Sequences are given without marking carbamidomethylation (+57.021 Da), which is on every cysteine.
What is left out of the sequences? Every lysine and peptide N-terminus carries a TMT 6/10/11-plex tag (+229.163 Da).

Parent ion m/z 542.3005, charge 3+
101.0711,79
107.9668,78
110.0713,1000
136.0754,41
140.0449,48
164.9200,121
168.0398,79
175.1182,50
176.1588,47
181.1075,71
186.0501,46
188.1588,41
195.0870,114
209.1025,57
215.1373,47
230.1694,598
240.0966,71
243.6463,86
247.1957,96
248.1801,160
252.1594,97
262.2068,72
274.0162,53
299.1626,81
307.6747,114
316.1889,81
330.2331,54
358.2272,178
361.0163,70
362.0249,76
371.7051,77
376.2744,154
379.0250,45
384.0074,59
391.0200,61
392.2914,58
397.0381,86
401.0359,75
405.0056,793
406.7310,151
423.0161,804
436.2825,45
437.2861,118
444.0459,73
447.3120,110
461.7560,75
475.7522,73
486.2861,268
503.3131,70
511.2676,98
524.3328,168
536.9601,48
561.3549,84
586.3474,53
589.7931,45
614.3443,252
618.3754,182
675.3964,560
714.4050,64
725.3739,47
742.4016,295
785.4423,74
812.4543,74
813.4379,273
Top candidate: QQQQAHGGNAK - very high
Formula: C62[13C]8H115N21[15N]2O21
Calculated mass: 1623.8847 Da
Precursor error: -3.1 ppm
Matched intensity: 53%
Backbone bonds with an ion: 10 of 10
Source protein: Cytoskeleton-associated protein 2-like (Ckap2l, Q7TS74)
Observed mass: 1623.880 Da
Order not fixed by the main ion series: none
Peaks accounted for:
101.0711,79 immonium Q
107.9668,78 ?
110.0713,1000 immonium H
136.0754,41 ?
140.0449,48 ?
164.9200,121 ?
168.0398,79 ?
175.1182,50 ?
176.1588,47 ?
181.1075,71 internal-AH-28
186.0501,46 ?
188.1588,41 ?
195.0870,114 internal-HG
209.1025,57 internal-AH
215.1373,47 ?
230.1694,598 cleaved tag
240.0966,71 ?
243.6463,86 ?
247.1957,96 ?
248.1801,160 ?
252.1594,97 ?
262.2068,72 ?
274.0162,53 ?
299.1626,81 ?
307.6747,114 ?
316.1889,81 ?
330.2331,54 a1
358.2272,178 b1
361.0163,70 ?
362.0249,76 ?
371.7051,77 ?
376.2744,154 y1
379.0250,45 ?
384.0074,59 ?
391.0200,61 ?
392.2914,58 ?
397.0381,86 ?
401.0359,75 ?
405.0056,793 ?
406.7310,151 y6^2
423.0161,804 ?
436.2825,45 ?
437.2861,118 ?
444.0459,73 ?
447.3120,110 y2
461.7560,75 ?
475.7522,73 b6^2
486.2861,268 b2
503.3131,70 ?
511.2676,98 ?
524.3328,168 ?
536.9601,48 ?
561.3549,84 y3
586.3474,53 a3
589.7931,45 b9^2
614.3443,252 b3
618.3754,182 y4
675.3964,560 y5
714.4050,64 a4
725.3739,47 b4-17
742.4016,295 b4
785.4423,74 a5
812.4543,74 y6
813.4379,273 b5

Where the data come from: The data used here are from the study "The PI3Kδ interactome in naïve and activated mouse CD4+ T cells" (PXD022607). Sample source (organism): Mus musculus. Conditions of this sample: material: CD4+ T cell blasts; extract: streptavidin affinity purification; mixed: p110δ-AviTag vs control pull-down, unstimulated vs TCR-stimulated. Digest: trypsin. Instrument: Q Exactive Plus, HCD.